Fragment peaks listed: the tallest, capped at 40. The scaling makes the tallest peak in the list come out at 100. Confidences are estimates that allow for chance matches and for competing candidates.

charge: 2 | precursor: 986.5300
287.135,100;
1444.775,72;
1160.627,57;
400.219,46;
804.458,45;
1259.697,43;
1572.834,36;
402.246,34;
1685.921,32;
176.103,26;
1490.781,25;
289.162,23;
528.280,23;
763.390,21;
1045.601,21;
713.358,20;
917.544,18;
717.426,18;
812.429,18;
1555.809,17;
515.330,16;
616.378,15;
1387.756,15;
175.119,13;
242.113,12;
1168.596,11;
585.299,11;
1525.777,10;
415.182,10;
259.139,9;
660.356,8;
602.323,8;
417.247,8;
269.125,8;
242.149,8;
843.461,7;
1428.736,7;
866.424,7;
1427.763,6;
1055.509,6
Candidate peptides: {"[+57.0215]-TQLQGQVDQLSTTIINR": "70%"}
Neutral mass: 1971.045 Da
Peak assignments: 287.135 b2 | 1444.775 y13 | 1160.627 y10 | 400.219 b3 | 804.458 y7 | 1259.697 y11 | 1572.834 y14 | 402.246 y3 | 1685.921 y15 | 289.162 y2 | 528.280 b4 | 1045.601 y9 | 713.358 b6 | 917.544 y8 | 717.426 y6 | 812.429 b7 | 1555.809 y14-NH3 | 515.330 y4 | 616.378 y5 | 1387.756 y12 | 175.119 y1 | 1168.596 b10 | 585.299 b5 | 259.139 a2 | 269.125 b2-H2O | 242.149 internal QL | 843.461 y15^2 | 1055.509 b9

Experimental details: The proteins had been digested by trypsin. Acquisition: HCD on Q Exactive.